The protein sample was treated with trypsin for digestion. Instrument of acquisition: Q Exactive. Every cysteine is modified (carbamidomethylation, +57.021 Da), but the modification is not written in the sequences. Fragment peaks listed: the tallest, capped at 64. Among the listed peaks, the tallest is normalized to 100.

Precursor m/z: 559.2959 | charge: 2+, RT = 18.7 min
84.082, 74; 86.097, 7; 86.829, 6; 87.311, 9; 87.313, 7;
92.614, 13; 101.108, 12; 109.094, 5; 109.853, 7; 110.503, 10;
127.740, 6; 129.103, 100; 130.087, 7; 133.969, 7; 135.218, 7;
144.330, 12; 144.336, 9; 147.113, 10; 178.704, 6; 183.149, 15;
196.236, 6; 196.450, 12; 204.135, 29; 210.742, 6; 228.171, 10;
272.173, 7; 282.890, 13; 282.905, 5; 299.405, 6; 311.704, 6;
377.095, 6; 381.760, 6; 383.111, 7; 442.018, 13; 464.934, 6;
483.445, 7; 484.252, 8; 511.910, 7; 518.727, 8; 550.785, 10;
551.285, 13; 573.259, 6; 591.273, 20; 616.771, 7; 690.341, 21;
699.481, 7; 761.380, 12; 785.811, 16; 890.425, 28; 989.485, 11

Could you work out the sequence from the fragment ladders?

The precursor has m/z 559.2959 and charge 2+, which gives a neutral mass of 1116.577 Da.

y series from the C-terminal end, starting value H2O + H+ (19.018):
y1 147.113: +128.095 = K
y2 204.135: +57.022 = G
y? 591.273: +387.138 = a gap, not read here
y? 690.341: +99.068 = V
y? 761.380: +71.039 = A
y? 890.425: +129.045 = E
y? 989.485: +99.060 = V
Whole peptide (MH+) minus the last y ion: 128.10 = K

So far the sequence reads KVEAV<gap 387.138>GK, with masses in place of the unread parts.

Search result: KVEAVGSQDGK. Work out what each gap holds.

387.138 Da is GSQD, whose residues add up to 387.139.
The whole peptide comes to 1116.578 Da, against 1116.577 measured.

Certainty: very strong
Peak annotations:
- immonium K-NH3, 84.082
- a1, 101.108
- y1-H2O, 129.103
- y1-NH3, 130.087
- y1, 147.113
- y2, 204.135
- b2, 228.171
- parent-NH3++, 550.785
- parent-NH3++ 13C, 551.285
- y6-H2O, 573.259
- y6, 591.273
- y7, 690.341
- y8, 761.380
- y9, 890.425
- y10, 989.485